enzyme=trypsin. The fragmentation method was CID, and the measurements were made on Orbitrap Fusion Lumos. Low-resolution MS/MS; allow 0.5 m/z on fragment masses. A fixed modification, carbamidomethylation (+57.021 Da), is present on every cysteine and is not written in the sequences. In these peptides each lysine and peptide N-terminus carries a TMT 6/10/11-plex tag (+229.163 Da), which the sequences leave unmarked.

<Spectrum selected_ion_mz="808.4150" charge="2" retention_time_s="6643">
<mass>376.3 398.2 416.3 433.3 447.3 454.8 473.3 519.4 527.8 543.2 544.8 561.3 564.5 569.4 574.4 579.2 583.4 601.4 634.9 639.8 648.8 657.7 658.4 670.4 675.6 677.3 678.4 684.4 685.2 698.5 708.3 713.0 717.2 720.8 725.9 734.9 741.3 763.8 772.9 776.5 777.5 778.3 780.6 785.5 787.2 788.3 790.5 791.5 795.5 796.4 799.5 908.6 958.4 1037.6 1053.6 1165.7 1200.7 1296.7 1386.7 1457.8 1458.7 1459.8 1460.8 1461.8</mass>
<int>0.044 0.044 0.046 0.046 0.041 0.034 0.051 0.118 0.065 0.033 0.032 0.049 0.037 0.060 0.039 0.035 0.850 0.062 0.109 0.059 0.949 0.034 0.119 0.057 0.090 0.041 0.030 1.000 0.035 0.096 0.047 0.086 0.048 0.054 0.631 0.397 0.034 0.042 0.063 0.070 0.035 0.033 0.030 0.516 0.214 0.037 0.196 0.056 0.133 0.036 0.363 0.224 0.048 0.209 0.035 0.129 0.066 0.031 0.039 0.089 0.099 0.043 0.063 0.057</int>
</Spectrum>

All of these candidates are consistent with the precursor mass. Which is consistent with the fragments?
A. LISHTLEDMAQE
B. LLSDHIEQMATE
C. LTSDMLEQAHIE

Selected: B, LLSDHIEQMATE. b and y ions matched in the spectrum: 6 for A, 16 for B and 6 for C.

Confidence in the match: 99%
Explained peaks: b7^2+ 519.4 | b3 543.2 | y5-H2O 561.3 | y5 579.2 | b8^2+ 583.4 | b9^2+ 648.8 | b4 658.4 | b10^2+ 684.4 | y6 708.3 | b11-H2O^2+ 725.9 | b11^2+ 734.9 | b5 795.5 | b5 M+1 796.4 | prec-H2O^2+ 799.5 | b6 908.6 | y8 958.4 | b7 1037.6 | b8 1165.7 | b9 1296.7